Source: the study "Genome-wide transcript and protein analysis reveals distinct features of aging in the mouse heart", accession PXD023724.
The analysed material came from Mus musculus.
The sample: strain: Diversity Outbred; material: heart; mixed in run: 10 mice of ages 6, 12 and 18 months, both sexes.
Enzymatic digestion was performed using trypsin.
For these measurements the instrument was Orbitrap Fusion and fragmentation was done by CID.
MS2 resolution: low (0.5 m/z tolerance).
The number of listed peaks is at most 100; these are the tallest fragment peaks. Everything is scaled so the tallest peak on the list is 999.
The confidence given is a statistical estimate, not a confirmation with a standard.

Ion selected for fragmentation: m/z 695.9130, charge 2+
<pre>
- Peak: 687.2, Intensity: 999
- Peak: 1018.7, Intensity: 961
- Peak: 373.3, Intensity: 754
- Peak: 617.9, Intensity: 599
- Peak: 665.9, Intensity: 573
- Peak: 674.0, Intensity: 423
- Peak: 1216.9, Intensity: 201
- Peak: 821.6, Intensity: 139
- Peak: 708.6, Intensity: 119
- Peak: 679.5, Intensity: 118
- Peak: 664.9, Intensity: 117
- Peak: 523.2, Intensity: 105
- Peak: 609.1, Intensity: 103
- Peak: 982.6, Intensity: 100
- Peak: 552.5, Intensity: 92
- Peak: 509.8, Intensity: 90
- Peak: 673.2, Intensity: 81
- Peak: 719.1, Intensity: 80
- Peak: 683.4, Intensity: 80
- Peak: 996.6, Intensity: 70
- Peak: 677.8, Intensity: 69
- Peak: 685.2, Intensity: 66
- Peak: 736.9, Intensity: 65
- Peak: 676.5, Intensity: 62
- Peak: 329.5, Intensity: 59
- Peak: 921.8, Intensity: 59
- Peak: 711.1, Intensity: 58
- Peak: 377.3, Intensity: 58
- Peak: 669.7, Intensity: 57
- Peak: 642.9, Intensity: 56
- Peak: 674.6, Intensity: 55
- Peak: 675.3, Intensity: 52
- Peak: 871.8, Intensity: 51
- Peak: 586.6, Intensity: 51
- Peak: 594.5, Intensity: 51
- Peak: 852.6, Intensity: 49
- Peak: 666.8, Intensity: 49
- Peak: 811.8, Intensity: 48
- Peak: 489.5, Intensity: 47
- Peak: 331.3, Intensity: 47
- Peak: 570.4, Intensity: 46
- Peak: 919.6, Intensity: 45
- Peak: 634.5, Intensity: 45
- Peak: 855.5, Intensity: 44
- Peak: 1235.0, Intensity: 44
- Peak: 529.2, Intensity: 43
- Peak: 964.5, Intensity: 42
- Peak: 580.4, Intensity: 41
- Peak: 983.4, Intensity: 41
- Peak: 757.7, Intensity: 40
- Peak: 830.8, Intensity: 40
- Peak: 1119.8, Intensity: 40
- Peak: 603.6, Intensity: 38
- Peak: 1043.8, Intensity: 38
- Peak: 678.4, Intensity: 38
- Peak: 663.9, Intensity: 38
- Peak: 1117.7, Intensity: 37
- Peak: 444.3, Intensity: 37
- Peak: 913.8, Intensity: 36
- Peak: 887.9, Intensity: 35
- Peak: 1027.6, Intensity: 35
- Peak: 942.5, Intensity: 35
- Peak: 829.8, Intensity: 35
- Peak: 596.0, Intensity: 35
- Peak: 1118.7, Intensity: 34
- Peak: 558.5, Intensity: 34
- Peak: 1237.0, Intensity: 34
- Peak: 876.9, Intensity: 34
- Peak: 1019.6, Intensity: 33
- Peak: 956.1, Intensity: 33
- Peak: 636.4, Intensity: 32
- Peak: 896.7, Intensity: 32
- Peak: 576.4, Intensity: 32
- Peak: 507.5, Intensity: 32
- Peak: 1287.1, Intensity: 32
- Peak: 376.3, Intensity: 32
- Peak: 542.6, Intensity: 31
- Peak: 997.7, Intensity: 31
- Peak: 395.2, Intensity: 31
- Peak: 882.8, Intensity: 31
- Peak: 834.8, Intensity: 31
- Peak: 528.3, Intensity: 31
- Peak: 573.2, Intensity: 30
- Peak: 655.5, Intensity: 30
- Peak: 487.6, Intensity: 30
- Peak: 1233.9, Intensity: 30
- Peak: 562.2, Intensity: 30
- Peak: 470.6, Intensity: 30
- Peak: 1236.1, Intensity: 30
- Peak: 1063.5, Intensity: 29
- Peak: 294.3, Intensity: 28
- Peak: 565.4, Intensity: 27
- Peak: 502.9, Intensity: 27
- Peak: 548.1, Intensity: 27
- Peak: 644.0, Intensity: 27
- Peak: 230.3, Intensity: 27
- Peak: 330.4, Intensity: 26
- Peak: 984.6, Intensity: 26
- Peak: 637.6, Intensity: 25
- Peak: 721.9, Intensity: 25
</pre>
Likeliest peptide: (tmt)-TGVAPIIDVVR and a sodium ion in place of a proton (+21.982 Da), position not fixed by the fragments
Conf.: 60%
Precursor neutral mass: 1389.811 Da
Annotation:
687.2 → prec-H2O++
1018.7 → b8
373.3 → y3
1216.9 → b10
331.3 → b1
1117.7 → b9
558.5 → b4
1019.6 → b8 M+1
655.5 → b5